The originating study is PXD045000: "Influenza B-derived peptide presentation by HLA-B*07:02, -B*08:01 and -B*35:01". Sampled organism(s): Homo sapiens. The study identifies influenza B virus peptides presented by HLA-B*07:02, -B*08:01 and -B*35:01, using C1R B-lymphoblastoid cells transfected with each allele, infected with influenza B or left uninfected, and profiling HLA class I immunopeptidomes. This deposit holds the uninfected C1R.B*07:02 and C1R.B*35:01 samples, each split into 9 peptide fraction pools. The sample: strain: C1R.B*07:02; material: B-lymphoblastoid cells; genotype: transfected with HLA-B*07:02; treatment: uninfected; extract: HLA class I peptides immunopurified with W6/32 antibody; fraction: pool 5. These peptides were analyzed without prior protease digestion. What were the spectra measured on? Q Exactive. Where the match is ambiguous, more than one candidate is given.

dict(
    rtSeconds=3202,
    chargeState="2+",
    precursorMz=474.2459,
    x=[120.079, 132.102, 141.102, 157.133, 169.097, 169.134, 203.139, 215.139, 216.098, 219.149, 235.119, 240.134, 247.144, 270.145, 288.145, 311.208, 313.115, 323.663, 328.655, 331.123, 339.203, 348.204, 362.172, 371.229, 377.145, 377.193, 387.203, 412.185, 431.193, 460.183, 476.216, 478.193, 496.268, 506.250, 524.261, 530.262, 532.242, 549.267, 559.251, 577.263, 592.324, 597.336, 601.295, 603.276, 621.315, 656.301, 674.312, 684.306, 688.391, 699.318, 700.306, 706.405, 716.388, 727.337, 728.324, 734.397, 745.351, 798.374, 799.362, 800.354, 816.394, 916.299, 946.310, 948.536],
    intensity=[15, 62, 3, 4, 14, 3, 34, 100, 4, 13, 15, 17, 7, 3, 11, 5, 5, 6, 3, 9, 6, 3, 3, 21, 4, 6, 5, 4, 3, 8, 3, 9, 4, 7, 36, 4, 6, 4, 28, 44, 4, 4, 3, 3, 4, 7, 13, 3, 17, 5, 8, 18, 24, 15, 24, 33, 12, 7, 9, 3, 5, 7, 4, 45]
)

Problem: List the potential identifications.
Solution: VFDNTPAAL
How sure: firm, 99%
Competing matches: n/a

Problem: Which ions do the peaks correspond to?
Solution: y1 132.10 | y2 203.14 | y4 371.23 | b2 247.14 | b3 362.17 | b4 476.22 | b5 577.26 | b6 674.31 | b7 745.35 | b8 816.39 | b5-H2O 559.25 | b6-H2O 656.30 | b7-H2O 727.34 | b7-NH3 728.32 | b8-H2O 798.37 | b8-NH3 799.36 | a2 219.15 | a5 549.27 | internal PAA 240.13 | internal TPA 270.15 | internal DNT-H2O 313.12 | internal DNT 331.12 | internal FDN 377.15 | internal FDNT 478.19 | Imm-F 120.08